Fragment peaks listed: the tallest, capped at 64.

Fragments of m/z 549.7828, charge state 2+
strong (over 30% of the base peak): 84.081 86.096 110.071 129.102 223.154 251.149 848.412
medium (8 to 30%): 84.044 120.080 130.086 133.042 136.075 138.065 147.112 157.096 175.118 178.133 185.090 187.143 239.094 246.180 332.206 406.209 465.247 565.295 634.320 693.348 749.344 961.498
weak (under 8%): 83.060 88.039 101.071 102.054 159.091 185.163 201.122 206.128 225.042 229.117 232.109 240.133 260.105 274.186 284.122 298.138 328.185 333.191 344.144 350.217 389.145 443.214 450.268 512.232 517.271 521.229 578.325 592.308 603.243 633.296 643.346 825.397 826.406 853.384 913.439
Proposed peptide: HLVDLDC[+57.0215]VK
Estimated confidence: very strong
Calculated monoisotopic mass: 1097.5539 Da
Mass error: -2.6 ppm
Explained intensity: 69%
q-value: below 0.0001
Protein match: hydroxyacid-oxoacid transhydrogenase (MEDL_51402, A0A8S3U136)
Residues: 70-78
Observed mass: 1097.551 Da
Stretches of unproven order: none
Matched peaks:
  110.071 imm. H
  223.154 a_2
  251.149 b_2
  86.096 imm. L/I
  84.081 imm. K-NH3
  129.102 y_1-H2O
  848.412 y_7
  147.112 y_1
  130.086 y_1-NH3
  406.209 y_3
  961.498 y_8
  749.344 y_6
  634.320 y_5
  693.348 b_6
  332.206 b_3-H2O
  133.042 imm. C(cam)
  246.180 y_2
  465.247 b_4
  853.384 b_7
  229.117 int(DL)
  88.039 imm. D
  578.325 b_5
  443.214 int(VDLD)
  350.217 b_3
  328.185 int(LVD)
  201.122 int(DL-CO)
  232.109 int(C[+57.0215]V-CO)
  389.145 int(LDC[+57.0215])
  344.144 int(DLD)
  260.105 int(C[+57.0215]V)

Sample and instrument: Sample species: Mytilus edulis. Experimental condition: material: digestive gland mitochondria; extract: phosphoprotein enrichment; treatment: normoxic control. Cleavage enzyme: trypsin. Instrument = Q Exactive.